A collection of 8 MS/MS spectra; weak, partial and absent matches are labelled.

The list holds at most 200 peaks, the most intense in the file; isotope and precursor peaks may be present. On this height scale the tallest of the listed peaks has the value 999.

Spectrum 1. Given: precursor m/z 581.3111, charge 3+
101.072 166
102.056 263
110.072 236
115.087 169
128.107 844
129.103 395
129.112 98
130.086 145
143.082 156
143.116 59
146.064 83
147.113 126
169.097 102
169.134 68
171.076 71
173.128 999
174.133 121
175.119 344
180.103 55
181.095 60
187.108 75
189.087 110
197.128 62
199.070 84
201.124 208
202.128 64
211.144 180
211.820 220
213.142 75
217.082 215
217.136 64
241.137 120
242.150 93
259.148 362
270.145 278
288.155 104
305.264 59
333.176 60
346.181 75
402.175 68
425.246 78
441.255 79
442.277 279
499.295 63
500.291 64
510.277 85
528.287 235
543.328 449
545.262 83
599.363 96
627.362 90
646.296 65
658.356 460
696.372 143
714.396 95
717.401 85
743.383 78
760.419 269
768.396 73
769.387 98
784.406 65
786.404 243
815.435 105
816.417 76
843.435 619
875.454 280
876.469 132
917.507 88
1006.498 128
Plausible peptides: {"[+57.0215]-RINSVSELQDTPAVR": "weak, 60%"}
Neutral mass: 1740.911 Da
Fragment matches:
  843.44 b7
  658.36 y6
  543.33 y5
  175.12 y1
  442.28 y4
  270.15 internal-TPA
  102.06 imm(E)
  786.40 y7
  528.29 b4
  101.07 imm(Q)
  696.37 b6-18
  815.44 a7
  129.11 imm(R)
  769.39 y7-17
  599.36 a5
  714.40 b6
  627.36 b5
  510.28 b4-18
  441.26 b3
  425.25 y4-17
  768.40 y7-18
  784.41 b14^2
  500.29 a4

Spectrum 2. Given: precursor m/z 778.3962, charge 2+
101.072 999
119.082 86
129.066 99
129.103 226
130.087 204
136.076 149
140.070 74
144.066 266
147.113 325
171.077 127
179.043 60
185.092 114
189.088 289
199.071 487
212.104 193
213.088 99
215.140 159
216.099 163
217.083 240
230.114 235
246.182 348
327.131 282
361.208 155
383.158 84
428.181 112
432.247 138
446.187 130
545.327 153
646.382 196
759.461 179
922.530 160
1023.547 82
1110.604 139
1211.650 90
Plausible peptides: {"DTQTSTYITLADVK": "very strong, 99%"}
Precursor mass error: +0.1 ppm | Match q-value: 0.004 | From protein: Polyhydroxyalkanoate synthesis repressor PhaR (phaR, Q0KBP6) | Organism: Cupriavidus necator | Neutral mass: 1554.778 Da
Fragment matches:
  101.07 imm(Q)
  199.07 b2-18
  246.18 y2
  147.11 y1
  189.09 a2
  327.13 b3-18
  217.08 b2
  230.11 internal-TQ
  129.10 y1-18
  130.09 y1-17
  646.38 y6
  212.10 internal-TQ-18
  759.46 y7
  922.53 y8
  215.14 internal-IT
  361.21 y3
  545.33 y5
  136.08 imm(Y)
  1110.60 y10
  432.25 y4
  446.19 b4
  428.18 b4-18
  1211.65 y11

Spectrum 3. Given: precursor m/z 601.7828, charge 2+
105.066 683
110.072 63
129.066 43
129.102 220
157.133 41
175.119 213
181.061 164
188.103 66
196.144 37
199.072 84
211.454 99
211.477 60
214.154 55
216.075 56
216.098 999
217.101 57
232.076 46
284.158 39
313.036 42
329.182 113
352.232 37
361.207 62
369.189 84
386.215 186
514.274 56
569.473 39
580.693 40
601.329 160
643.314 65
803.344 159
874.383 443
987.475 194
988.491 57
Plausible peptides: {"SQIAC[+57.0215]Q[+0.9840]QPNR": "very strong, 98%"}
Precursor mass error: +0.1 ppm | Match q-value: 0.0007 | From protein: OmpA family protein (H16_A0788, Q0KDI6) | Organism: Cupriavidus necator | Neutral mass: 1201.551 Da
Fragment matches:
  216.10 b2
  874.38 y7
  175.12 y1
  987.48 y8
  386.22 y3
  803.34 y6
  329.18 b3
  199.07 b2-17
  369.19 y3-17
  188.10 a2
  643.31 y5
  217.10 b2 M+1
  514.27 y4
  232.08 internal-AC[+57.0215]

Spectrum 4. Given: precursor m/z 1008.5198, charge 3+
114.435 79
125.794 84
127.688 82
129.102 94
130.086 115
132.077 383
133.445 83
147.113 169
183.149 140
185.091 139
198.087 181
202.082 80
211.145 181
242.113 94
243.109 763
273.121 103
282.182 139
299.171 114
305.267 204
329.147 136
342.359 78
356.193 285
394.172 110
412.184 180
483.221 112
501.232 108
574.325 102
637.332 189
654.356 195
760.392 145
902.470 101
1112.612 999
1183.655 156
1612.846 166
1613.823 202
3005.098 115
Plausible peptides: {"[+57.0215]-GQLQGLIDSAVSNAPSGSTAPLAAWQEAVK": "very weak, 35%"}
Neutral mass: 3022.538 Da
Fragment matches:
  1112.61 y10
  243.11 b2
  356.19 b3
  654.36 b6
  637.33 b6-17
  211.15 internal-PL
  147.11 y1
  1612.85 y16
  1183.66 y11
  760.39 y6
  183.15 internal-PL-28
  185.09 internal-PS
  282.18 internal-APL
  329.15 internal-QEA
  130.09 y1-17
  299.17 internal-LQG
  501.23 internal-PSGSTA
  273.12 internal-SNA
  574.33 y5
  902.47 y8
  242.11 internal-PSG
  129.10 y1-18
  202.08 internal-SN

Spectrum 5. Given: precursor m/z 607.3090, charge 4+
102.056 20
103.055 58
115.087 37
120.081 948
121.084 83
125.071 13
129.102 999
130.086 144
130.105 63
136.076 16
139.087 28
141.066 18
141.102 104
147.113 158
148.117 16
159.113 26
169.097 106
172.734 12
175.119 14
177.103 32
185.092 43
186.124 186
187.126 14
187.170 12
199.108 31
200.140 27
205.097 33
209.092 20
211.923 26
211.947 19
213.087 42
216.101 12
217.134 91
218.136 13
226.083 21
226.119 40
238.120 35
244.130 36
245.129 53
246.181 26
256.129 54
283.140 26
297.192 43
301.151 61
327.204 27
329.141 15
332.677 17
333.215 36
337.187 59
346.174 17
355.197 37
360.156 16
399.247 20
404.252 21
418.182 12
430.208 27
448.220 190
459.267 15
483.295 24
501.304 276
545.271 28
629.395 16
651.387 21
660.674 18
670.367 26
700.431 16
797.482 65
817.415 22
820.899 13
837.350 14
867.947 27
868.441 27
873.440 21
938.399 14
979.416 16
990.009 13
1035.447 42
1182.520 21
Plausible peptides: {"FGKDPFTGEERW[+31.9898]FPAKPASVK": "moderate, 80%"}
Neutral mass: 2425.207 Da
Fragment matches:
  129.10 y1-18
  120.08 imm(F)
  501.30 y5
  448.22 b4
  186.12 internal-GK
  147.11 y1
  130.09 y1-17
  169.10 internal-PA
  141.10 internal-PA-28
  217.13 internal-PF-28
  121.08 imm(F) M+1
  797.48 y8
  130.11 y1-18 M+1
  301.15 internal-GKD
  256.13 internal-PAS
  245.13 internal-PF
  185.09 internal-DP-28
  297.19 internal-PAK
  213.09 internal-DP
  355.20 internal-PASV
  244.13 internal-KD
  333.22 y3
  238.12 internal-PAS-18
  205.10 b2
  177.10 a2
  545.27 b5
  868.44 y15^2 M+1
  200.14 internal-AK
  430.21 b4-18
  867.95 y15^2
  246.18 y2
  483.30 y5-18
  817.42 y14^2
  404.25 y4
  102.06 imm(E)
  399.25 y8^2
  346.17 internal-PFT
  360.16 internal-DPF
  629.40 y6
  700.43 y7
  148.12 y1 M+1
  187.13 internal-GK M+1
  218.14 internal-PF-28 M+1
  990.01 y17^2
  216.10 b4-17^2

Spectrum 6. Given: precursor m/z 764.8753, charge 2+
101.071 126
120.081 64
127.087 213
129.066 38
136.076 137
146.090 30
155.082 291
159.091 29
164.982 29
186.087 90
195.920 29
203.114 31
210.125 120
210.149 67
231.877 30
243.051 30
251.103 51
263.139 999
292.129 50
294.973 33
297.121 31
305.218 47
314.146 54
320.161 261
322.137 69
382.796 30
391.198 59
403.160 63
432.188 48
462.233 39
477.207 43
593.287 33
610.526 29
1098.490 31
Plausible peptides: {"GQQYGALVSYAAGPF": "very strong, 99%"}
Precursor mass error: +0.2 ppm | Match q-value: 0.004 | From protein: Porin (H16_A3402, Q0K6A1) | Organism: Cupriavidus necator | Neutral mass: 1527.736 Da
Fragment matches:
  263.14 y2
  155.08 internal-GP
  320.16 y3
  127.09 internal-GP-28
  136.08 imm(Y)
  101.07 imm(Q)
  186.09 b2
  322.14 internal-SYA
  120.08 imm(F)
  391.20 y4
  314.15 b3
  251.10 internal-SY
  292.13 internal-QY
  477.21 b4
  462.23 y5
  129.07 internal-GA
  297.12 b3-17

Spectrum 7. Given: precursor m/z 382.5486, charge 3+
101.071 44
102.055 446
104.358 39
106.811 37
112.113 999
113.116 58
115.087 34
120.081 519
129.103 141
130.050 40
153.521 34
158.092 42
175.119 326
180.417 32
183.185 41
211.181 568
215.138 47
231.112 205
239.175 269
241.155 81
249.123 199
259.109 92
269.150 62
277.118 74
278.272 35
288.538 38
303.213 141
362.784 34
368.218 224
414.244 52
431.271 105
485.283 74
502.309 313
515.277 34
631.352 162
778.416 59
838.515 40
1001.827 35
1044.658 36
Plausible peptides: {"[+26.0157]-VLEFEAQKR": "strong, 90%"}
Precursor mass error: -0.1 ppm | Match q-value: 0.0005 | From protein: 3-hydroxyacyl-[acyl-carrier-protein] dehydratase FabZ (fabZ, Q0KA27) | Organism: Cupriavidus necator | Neutral mass: 1144.624 Da
Fragment matches:
  211.18 a2
  120.08 imm(F)
  102.06 imm(E)
  175.12 y1
  502.31 y4
  239.18 b2
  368.22 b3
  249.12 internal-EF-28
  631.35 y5
  303.21 y2
  431.27 y3
  259.11 internal-EF-18
  485.28 y4-17
  277.12 internal-EF
  778.42 y6
  414.24 y3-17
  101.07 imm(Q)
  158.09 y1-17

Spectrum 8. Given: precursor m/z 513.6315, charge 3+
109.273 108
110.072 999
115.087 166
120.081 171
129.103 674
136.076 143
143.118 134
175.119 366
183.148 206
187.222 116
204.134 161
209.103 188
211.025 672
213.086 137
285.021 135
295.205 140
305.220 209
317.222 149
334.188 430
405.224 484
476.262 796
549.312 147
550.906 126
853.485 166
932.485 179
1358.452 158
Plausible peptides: {"[+26.0157]-IGHAAPLTGGIAHLGK": "very weak, 35%"}
Neutral mass: 1537.873 Da
Fragment matches:
  110.07 imm(H)
  476.26 b5
  129.10 y1-18
  405.22 b4
  334.19 b3
  209.10 internal-HA
  853.49 y9
  204.13 y2
  317.22 y3

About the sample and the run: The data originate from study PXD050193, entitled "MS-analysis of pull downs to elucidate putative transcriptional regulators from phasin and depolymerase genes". Sample: Cupriavidus necator H16. Biotinylated promoter DNA on streptavidin magnetic beads pulled down proteins from French-press lysates. Eluates were separated by SDS-PAGE, then in-gel reduced, alkylated and trypsin-digested, and desalted on C18 StageTips. Analysis used a 50 cm C18 nanoLC column on a Q Exactive HF, DDA top10 HCD. Digested with trypsin. The mass spectrometer used for acquisition was Q Exactive HF. Where isotope peaks gave a fragment's charge, it was converted to its singly charged m/z.